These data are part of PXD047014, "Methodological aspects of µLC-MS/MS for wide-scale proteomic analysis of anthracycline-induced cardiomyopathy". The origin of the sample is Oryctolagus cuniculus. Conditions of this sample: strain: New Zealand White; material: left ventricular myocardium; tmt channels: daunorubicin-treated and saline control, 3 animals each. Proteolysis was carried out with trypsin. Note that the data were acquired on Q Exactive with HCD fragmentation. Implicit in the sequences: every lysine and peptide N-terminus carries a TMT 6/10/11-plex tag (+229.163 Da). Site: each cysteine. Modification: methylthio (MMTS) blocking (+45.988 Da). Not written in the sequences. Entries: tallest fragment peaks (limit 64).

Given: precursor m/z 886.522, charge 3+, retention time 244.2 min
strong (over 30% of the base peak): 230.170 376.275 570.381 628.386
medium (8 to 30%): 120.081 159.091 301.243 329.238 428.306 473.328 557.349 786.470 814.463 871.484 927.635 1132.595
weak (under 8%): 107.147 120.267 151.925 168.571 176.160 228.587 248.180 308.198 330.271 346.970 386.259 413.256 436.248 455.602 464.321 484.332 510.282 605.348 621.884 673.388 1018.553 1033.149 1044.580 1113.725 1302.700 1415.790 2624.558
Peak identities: immonium F = 120.081; immonium W = 159.091; whole tag = 230.170; a(1)+ = 301.243; b(1)+ = 329.238; y(1)+ = 376.275; b(2)+ = 428.306; y(4)++ = 464.321; y(2)+ = 473.328; b(3)+ = 557.349; y(3)+ = 570.381; y(6)++ = 621.884; b(4)+ = 628.386; int(EWK) = 673.388; a(5)+ = 786.470; b(5)+ = 814.463; b(6)+ = 871.484; y(4)+ = 927.635; b(7)+ = 1018.553; b(14)++ = 1044.580; y(5)+ = 1113.725; b(8)+ = 1132.595; b(10)+ = 1302.700; b(11)+ = 1415.790
Call: VVEAWGFNVALEWKPPK
Est. probability: 0.99
Other possibilities: none in contention
Elemental formula: C120[13C]12H200N25[15N]3O29
Monoisotopic mass: 2656.5350 Da
Matched intensity: 84%
Bond coverage: 15 of 16
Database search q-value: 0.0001
Source protein: Myosin-binding protein C, cardiac-type (MYBPC3, A0A5F9D9Z5)
Taxon: Oryctolagus cuniculus
Order not fixed by the main ion series: V9-A10